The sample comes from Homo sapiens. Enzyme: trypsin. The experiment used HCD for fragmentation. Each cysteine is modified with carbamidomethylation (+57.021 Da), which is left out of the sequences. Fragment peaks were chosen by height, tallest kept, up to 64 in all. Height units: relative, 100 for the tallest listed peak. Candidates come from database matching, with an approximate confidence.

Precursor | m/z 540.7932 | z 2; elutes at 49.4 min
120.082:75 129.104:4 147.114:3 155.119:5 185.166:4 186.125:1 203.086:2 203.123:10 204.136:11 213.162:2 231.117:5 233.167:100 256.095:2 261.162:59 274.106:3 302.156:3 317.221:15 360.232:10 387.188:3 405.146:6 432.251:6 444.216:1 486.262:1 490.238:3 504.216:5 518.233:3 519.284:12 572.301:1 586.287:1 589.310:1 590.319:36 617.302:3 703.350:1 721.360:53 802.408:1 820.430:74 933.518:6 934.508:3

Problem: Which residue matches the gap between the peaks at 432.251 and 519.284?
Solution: The spacing comes out at 87.033. That corresponds to serine (S), residue mass 87.032.

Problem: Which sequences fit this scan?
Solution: FLVMASDLGK
P(correct): 99%

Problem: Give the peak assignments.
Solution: 233.167 is a2+, 120.082 is imm(F), 820.430 is y8+, 261.162 is b2+, 721.360 is y7+, 590.319 is y6+, 317.221 is y3+, 519.284 is y5+, 204.136 is y2+, 360.232 is b3+, 203.123 is int(VM-CO), 405.146 is int(MASD), 432.251 is y4+, 933.518 is y9+, 231.117 is int(VM), 129.104 is y1-H2O+, 185.166 is int(LV-CO), 147.114 is y1+, 387.188 is int(ASDL), 274.106 is int(ASD), 302.156 is int(VMA), 203.086 is int(MA), 256.095 is int(ASD-H2O), 213.162 is int(LV), 186.125 is y2-H2O+, 703.350 is y7-H2O+